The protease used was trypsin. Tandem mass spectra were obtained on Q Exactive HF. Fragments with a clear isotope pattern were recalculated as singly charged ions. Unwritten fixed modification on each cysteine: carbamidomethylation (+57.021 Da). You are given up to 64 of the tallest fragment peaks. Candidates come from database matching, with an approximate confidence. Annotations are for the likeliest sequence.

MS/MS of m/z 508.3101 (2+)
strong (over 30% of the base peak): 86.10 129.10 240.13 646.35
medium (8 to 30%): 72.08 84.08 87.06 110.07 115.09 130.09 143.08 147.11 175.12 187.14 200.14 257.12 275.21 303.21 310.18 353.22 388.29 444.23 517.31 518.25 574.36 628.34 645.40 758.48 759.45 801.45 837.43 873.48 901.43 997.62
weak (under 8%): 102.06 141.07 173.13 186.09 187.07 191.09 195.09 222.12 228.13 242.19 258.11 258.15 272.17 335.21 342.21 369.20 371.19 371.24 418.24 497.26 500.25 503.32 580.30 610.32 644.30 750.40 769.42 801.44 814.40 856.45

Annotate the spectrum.
129.10 = y1-H2O, 86.10 = L/I immonium, 240.13 = b2-H2O, 84.08 = K-NH3 immonium, 758.48 = y7, 147.11 = y1, 645.40 = y6, 130.09 = y1-NH3, 275.21 = y2, 353.22 = b3-H2O, 574.36 = y5, 628.34 = b6, 388.29 = y3, 258.11 = internal AAD, 503.32 = y4, 258.15 = b2, 102.06 = a1, 610.32 = b6-H2O

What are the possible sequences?
EKLAADLKK (prob. 99%)

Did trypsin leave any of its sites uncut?
After K2 and K8; 2 in total.

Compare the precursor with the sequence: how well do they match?
The calculated value is m/z 508.3109, and the resulting error is -1.7 ppm.

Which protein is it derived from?
Helix-turn-helix domain-containing protein (SRIMR7_31885, A0ABY3ZAG7), residues 17 to 25.

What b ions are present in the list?
b2 and b6.